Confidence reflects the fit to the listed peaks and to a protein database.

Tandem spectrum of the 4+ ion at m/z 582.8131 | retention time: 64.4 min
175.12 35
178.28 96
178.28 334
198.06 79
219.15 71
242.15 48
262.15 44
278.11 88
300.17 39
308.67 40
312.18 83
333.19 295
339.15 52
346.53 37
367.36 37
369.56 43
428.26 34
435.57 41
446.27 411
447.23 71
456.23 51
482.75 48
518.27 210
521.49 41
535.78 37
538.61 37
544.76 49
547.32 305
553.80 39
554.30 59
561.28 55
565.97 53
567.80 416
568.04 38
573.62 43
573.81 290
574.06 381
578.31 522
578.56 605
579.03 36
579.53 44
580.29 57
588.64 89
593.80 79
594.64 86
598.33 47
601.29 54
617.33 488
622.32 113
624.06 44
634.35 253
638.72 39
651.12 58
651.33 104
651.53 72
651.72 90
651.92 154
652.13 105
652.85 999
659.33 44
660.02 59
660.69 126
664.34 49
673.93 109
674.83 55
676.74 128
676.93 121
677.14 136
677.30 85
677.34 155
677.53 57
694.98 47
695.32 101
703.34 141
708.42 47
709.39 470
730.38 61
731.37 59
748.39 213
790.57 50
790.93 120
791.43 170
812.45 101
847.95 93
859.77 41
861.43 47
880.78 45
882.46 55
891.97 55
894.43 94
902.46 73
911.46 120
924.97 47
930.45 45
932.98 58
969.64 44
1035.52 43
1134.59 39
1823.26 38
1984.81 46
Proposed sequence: LAEHRDLEAVVAIYNSTIASR
Confidence in the match: almost certain
PTMs: none
Chemical formula: C101H166N30O33
Mass error: -0.0 ppm
Intensity explained: 56%
Bonds covered: 13 of 20
Protein's organism: Bacillus subtilis
Precursor neutral mass: 2327.223 Da
Residues whose order the peaks leave open: L1-E8
Peak assignments: y1 at 175.12; y2 at 262.15; YN internal at 278.11; y6-H2O²⁺ at 308.67; y3 at 333.19; y4-H2O at 428.26; b12³⁺ at 435.57; y4 at 446.27; y8-H2O²⁺ at 447.23; y8²⁺ at 456.23; b8²⁺ at 482.75; b9²⁺ at 518.27; y5 at 547.32; b10²⁺ at 567.80; prec-H2O⁴⁺ at 578.31; prec-NH3⁴⁺ at 578.56; b16³⁺ at 594.64; b11²⁺ at 617.33; y6 at 634.35; b12²⁺ at 652.85; b13²⁺ at 709.39; y7-H2O at 730.38; y7-NH3 at 731.37; y7 at 748.39; b14²⁺ at 790.93; b14²⁺+i at 791.43; b15²⁺ at 847.95; b16-H2O²⁺ at 882.46; y8-NH3 at 894.43; y8 at 911.46; b17-H2O²⁺ at 932.98; b9 at 1035.52; b10 at 1134.59

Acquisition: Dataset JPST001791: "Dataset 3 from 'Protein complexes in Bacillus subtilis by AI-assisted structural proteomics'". The origin of the sample is Bacillus subtilis subsp. subtilis str. 168. The proteins underwent trypsin digestion. MS used: Orbitrap Fusion Lumos.